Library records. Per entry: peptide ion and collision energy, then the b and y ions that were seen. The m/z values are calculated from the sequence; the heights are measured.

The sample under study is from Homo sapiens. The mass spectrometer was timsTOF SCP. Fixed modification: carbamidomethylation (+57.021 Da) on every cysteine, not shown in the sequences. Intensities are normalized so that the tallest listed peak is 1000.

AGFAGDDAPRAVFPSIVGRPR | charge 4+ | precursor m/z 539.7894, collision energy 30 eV
243.151,486 y4++;
272.172,412 y2;
276.134,791 b3;
292.685,486 y5++;
349.227,367 y6++;
392.743,277 y7++;
428.273,68 y3;
441.269,1000 y8++;
485.294,514 y4;
514.804,514 y9++;
564.338,378 y10++;
584.363,887 y5;
599.856,277 y11++;
697.447,198 y6;
726.433,435 y13++;
761.952,463 y14++;
784.479,525 y7;
819.465,356 y15++;
881.532,311 y8;
905.490,678 y17++;
941.008,203 y18++;
958.438,220 b10;
1028.600,181 y9

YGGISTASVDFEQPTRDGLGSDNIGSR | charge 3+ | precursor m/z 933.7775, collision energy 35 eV
221.092,220 b2;
262.151,190 y2;
278.114,1000 b3;
319.172,237 y3;
391.198,707 b4;
459.736,237 y9++;
478.230,427 b5;
488.246,190 y10++;
546.299,39 y5;
579.277,483 b6;
650.314,668 b7;
661.326,586 y6;
674.334,241 y13++;
722.861,599 y14++;
737.346,203 b8;
748.358,216 y7;
786.890,328 y15++;
805.380,315 y8;
836.415,220 b9;
851.411,289 y16++;
855.410,354 b16++;
912.924,371 b17++;
918.464,289 y9;
924.945,271 y17++;
941.434,82 b18++;
951.442,289 b10;
975.485,216 y10;
982.459,164 y18++;
997.976,280 b19++;
1031.993,112 y19++;
1075.509,414 y20++;
1098.510,138 b11;
1111.028,366 y21++;
1161.552,246 y22++;
1205.068,409 y23++;
1227.553,233 b12;
1261.609,220 y24++

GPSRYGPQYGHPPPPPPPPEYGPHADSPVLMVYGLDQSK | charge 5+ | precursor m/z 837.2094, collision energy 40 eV
362.203,946 y3;
477.230,119 y4;
561.278,696 b5;
590.314,322 y5;
600.781,1000 b11++;
647.336,256 y6;
649.307,583 b12++;
697.834,286 b13++;
746.360,149 b14++;
810.399,482 y7;
909.468,256 y8;
940.466,423 b18++;
1040.508,71 y9;
1200.581,119 y22++

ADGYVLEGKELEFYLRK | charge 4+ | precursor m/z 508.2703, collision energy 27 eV
303.214,518 y2;
416.298,869 y3;
484.782,930 y7++;
579.361,1000 y4;
641.861,781 y10++;
706.383,597 y11++;
726.430,167 y5;
762.925,597 y12++;
812.459,316 y13++;
855.472,491 y6;
968.556,167 y7;
1097.599,79 y8

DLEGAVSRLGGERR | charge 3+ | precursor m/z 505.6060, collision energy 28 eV
229.118,402 b2;
331.220,483 y2;
358.161,356 b3;
415.182,305 b4;
465.765,299 y8++;
515.299,460 y9++;
517.284,512 y4;
550.818,741 y10++;
579.329,1000 y11++;
643.850,362 y12++;
687.390,322 y6